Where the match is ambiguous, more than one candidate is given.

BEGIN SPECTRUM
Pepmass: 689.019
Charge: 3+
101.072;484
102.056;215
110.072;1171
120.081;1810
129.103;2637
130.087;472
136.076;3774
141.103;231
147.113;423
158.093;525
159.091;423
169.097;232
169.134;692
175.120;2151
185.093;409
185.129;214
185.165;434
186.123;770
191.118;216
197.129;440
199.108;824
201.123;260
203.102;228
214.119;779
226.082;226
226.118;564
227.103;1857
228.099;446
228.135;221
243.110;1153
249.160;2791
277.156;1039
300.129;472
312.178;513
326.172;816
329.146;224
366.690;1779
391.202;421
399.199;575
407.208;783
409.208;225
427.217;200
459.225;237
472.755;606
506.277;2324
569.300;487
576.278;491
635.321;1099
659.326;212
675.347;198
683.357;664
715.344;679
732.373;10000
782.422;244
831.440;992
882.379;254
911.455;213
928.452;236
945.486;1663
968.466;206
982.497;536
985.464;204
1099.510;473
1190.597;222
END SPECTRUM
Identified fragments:
ion	m/z
y1	175.12
y3	407.21
y4	506.28
y5	635.32
y6	732.37
y6++	366.69
y7	831.44
y8	945.49
b2	277.16
b3	391.20
b5	576.28
b6	675.35
y1-NH3	158.09
y6-NH3	715.34
y8-NH3	928.45
a2	249.16
internal VP-CO	169.13
internal TT-H2O	185.09
internal VN-CO	186.12
internal VP	197.13
internal PE-CO	199.11
internal VT	201.12
internal TT	203.10
internal VN	214.12
internal PE	227.10
internal IN	228.14
internal NQ	243.11
internal NQG	300.13
internal VPE	326.17
internal NQGV	399.20
internal PEVT	427.22
imm(Q)	101.07
imm(E)	102.06
imm(Y)	136.08
ID: YINQGVTTGSVNVPEVTMR - 99%
Calculated monoisotopic mass: 2064.0310 Da
Share of listed intensity explained: 73%

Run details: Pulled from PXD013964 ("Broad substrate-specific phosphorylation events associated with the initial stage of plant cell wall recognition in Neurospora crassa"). The material is from Neurospora crassa. The peptides come from proteins digested with trypsin. What were the spectra measured on? Q Exactive.